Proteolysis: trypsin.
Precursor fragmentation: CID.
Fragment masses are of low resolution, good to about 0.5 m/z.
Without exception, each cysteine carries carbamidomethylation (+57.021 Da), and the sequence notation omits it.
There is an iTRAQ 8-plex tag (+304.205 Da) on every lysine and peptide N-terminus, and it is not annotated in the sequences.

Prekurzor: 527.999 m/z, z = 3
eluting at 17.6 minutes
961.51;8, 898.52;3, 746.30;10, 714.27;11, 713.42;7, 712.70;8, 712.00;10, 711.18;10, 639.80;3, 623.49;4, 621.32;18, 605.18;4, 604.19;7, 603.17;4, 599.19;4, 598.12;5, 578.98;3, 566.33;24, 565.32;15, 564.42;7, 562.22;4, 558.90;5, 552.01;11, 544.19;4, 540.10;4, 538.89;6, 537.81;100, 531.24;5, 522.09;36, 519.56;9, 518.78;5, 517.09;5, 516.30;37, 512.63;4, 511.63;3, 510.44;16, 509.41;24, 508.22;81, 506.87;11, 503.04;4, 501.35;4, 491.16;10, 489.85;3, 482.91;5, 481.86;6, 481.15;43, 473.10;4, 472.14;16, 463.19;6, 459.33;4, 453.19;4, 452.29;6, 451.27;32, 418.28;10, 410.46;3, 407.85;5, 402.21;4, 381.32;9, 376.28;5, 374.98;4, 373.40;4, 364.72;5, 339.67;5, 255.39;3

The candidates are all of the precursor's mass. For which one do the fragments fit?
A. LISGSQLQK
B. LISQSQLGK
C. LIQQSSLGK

B. Count of matched b and y ions: 6 for A, 9 for B and 6 for C.

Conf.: 99%
Identified fragments: 418.28 is b1; 451.27 is y1; 452.29 is y1+i; 472.14 is b6-18(2+); 481.15 is b6(2+); 491.16 is y2-17; 508.22 is y2; 509.41 is y2+i; 522.09 is p-18(3+); 531.24 is b2; 537.81 is b7(2+); 566.33 is b8(2+); 621.32 is y3; 746.30 is b4; 961.51 is b6